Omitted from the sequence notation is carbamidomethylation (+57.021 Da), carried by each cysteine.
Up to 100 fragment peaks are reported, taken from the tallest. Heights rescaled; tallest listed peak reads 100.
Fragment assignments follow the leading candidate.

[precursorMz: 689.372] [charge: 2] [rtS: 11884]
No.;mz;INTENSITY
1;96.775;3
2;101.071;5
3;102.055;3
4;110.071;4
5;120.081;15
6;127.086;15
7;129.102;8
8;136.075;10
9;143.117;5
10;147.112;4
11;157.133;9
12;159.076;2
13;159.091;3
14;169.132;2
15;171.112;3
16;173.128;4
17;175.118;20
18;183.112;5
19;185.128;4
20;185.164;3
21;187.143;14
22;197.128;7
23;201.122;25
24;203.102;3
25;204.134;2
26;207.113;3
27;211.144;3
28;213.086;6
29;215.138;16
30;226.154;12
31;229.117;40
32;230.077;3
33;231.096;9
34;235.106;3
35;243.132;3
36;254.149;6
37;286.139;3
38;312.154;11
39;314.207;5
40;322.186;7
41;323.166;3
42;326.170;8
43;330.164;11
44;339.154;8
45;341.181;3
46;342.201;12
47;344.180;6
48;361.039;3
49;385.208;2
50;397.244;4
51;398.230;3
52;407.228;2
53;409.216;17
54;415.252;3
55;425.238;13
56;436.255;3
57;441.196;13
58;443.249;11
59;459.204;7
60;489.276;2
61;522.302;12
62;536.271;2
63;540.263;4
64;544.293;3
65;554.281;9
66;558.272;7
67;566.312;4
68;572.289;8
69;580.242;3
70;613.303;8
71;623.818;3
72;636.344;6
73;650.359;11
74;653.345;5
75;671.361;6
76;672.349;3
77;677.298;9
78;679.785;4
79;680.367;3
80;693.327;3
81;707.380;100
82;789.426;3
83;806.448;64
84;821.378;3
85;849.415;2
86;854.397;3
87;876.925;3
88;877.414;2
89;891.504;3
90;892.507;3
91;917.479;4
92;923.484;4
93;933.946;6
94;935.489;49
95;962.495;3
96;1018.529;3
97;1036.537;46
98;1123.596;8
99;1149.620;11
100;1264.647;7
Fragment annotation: 175.118 = y1 | 322.186 = y2 | 409.216 = y3 | 522.302 = y4 | 650.359 = y5 | 707.380 = y6 | 806.448 = y7 | 935.489 = y8 | 1036.537 = y9 | 1149.620 = y10 | 1264.647 = y11 | 229.117 = b2 | 342.201 = b3 | 443.249 = b4 | 572.289 = b5 | 671.361 = b6 | 789.426 = y7-NH3 | 917.479 = y8-H2O | 1018.529 = y9-H2O | 566.312 = y10-H2O²⁺ | 623.818 = y11-H2O²⁺ | 425.238 = b4-H2O | 554.281 = b5-H2O | 653.345 = b6-H2O | 201.122 = a2 | 314.207 = a3 | 415.252 = a4 | 544.293 = a5 | 680.367 = p-H2O²⁺ | 187.143 = int. LT-CO | 197.128 = int. LT-H2O | 203.102 = int. TE-CO | 207.113 = int. SF-CO | 213.086 = int. TE-H2O | 215.138 = int. LT | 231.096 = int. TE | 235.106 = int. SF | 286.139 = int. EVG | 312.154 = int. DLT-H2O | 326.170 = int. LTE-H2O | 330.164 = int. DLT | 344.180 = int. LTE | 459.204 = int. DLTE | 101.071 = immonium Q | 102.055 = immonium E | 120.081 = immonium F
Best candidate: LDLTEVGQLSFR
Confidence in the match: 99%
PTMs: none; Calculated mass: 1376.7300 Da; Share of listed intensity explained: 72%; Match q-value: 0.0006; Observed mass: 1376.729 Da; Residues whose order the peaks leave open: none

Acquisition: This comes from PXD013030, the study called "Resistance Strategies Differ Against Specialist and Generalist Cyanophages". Recorded for this sample: organism: Synechococcus; treatment: cyanophage infection. Digestion was done with trypsin. Precursors were fragmented using HCD; instrument: Q Exactive.